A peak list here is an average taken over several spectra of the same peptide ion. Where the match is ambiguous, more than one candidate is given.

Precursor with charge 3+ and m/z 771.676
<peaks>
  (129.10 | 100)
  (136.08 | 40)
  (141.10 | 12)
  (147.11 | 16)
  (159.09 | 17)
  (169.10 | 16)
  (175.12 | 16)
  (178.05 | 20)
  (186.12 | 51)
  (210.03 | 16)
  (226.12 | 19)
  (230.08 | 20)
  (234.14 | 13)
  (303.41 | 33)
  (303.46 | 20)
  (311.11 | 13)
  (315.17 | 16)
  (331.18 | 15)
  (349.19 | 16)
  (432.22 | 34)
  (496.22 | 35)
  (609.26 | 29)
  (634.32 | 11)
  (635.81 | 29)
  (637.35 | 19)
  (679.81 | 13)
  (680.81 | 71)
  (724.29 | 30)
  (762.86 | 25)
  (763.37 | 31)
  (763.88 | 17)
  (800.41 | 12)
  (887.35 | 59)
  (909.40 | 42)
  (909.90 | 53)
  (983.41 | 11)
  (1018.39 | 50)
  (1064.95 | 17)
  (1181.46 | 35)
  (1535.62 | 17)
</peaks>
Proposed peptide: GKYM(+15.99)PGKPAWYMYDSC(+57.02)QSK
Certainty: confident
PTMs: oxidation on M4 and carbamidomethylation on C16
Formula: C103H149N25O30S3
Theoretical neutral mass: 2312.0064 Da
Intensity explained: 63%
Bonds covered: 11 of 18
Protein: Putative acyl-CoA thioester hydrolase YbhC (ybhC, P46130)
Location: 170-188
Protein's organism: Escherichia coli
Order not shown by the fragments: G1-K2, P5-K7, P8-W10, S15-Q17
Annotation: 129.10 is y1-H2O; 136.08 is immonium Y; 147.11 is y1; 159.09 is immonium W; 169.10 is b2-NH3; 186.12 is b2; 234.14 is y2; 311.11 is internal-YM(+15.99); 331.18 is b3-H2O; 349.19 is b3; 432.22 is b4-CH4SO; 496.22 is b4; 609.26 is y5; 637.35 is internal-PGKPAW; 724.29 is y6; 887.35 is y7; 909.40 is y15²⁺; 909.90 is y15²⁺ 13C; 1018.39 is y8; 1181.46 is y9; 1535.62 is y12

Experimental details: This sample is of Escherichia coli origin. Peptide fragmentation: HCD.